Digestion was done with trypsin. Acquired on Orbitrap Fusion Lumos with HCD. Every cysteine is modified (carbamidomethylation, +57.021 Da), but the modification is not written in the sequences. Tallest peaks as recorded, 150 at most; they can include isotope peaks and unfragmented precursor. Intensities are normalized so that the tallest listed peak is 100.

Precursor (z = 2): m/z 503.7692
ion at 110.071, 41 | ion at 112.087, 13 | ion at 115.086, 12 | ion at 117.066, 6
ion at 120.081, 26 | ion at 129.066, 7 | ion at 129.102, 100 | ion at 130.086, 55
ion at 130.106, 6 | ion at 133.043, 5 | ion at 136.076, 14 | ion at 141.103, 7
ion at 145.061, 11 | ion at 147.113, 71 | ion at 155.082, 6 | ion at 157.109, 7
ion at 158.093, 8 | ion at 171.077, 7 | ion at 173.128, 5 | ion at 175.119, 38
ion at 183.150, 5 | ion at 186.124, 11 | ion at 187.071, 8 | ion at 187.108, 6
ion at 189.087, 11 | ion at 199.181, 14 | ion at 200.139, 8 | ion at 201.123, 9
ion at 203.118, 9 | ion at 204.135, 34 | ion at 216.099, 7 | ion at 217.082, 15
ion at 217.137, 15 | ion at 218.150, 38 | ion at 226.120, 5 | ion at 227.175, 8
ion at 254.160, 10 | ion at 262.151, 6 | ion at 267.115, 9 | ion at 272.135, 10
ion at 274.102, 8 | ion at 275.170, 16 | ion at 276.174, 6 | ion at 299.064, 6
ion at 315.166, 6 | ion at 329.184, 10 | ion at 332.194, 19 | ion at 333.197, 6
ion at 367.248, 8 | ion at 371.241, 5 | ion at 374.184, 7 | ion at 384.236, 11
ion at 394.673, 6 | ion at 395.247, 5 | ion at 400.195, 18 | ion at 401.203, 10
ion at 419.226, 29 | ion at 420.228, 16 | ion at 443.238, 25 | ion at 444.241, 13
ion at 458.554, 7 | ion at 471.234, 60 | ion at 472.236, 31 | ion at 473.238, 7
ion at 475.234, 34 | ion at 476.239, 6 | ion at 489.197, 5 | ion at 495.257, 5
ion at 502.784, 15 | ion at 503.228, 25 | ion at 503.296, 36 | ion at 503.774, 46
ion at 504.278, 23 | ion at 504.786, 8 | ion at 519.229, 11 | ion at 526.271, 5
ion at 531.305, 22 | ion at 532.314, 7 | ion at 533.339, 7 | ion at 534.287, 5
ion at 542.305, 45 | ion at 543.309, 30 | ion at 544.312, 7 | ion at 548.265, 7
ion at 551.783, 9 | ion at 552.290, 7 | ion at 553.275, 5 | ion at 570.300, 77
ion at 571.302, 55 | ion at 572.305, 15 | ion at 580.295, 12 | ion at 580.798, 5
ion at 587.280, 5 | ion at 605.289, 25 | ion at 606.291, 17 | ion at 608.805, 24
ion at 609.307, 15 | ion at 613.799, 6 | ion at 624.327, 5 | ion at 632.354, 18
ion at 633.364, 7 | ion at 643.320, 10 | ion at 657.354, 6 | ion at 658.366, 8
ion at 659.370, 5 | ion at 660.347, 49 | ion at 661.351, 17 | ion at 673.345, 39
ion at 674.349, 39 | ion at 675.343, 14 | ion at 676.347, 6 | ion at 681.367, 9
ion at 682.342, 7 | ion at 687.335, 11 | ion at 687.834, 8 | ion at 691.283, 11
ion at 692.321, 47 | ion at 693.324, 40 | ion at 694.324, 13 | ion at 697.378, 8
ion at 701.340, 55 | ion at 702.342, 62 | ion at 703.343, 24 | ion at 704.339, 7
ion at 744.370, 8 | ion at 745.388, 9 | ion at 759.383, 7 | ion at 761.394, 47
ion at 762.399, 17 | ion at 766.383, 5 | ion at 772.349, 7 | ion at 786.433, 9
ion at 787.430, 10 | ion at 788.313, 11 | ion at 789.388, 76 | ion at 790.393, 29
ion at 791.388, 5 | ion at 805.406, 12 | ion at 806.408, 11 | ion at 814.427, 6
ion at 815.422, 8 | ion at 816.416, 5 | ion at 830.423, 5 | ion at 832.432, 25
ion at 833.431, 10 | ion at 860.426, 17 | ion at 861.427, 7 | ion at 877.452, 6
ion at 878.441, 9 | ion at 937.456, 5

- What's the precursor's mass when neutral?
  Computed: 1005.524 Da. Method: (m/z − 1.00728) × 2.

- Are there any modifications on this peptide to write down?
  No modifications to list.

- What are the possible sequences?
  #1 RLNFEEAK	98%

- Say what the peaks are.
  112.087 = immonium R-NH3; 120.081 = immonium F; 129.102 = y1-H2O; 130.086 = y1-NH3; 130.106 = y1-H2O isotope; 147.113 = y1; 200.139 = y2-H2O; 201.123 = y2-NH3; 218.150 = y2; 329.184 = y3-H2O; 384.236 = b3; 495.257 = precursor-NH3++; 503.774 = precursor++; 504.278 = precursor++ isotope; 531.305 = b4; 532.314 = b4 isotope; 605.289 = y5-H2O; 606.291 = y5-H2O isotope; 632.354 = a5; 643.320 = b5-NH3; 660.347 = b5; 661.351 = b5 isotope; 761.394 = a6; 762.399 = a6 isotope; 789.388 = b6; 790.393 = b6 isotope; 832.432 = a7; 833.431 = a7 isotope; 860.426 = b7; 861.427 = b7 isotope
Probably co-isolated: RDQAVMISGESGAGK [z=3] - 204.135 = y2; 272.135 = b2; 275.170 = y3; 332.194 = y4; 400.195 = b3; 419.226 = y5; 471.234 = b4; 548.265 = y6; 570.300 = b5; 692.321 = y8; 701.340 = b6; 805.406 = y9; 814.427 = b7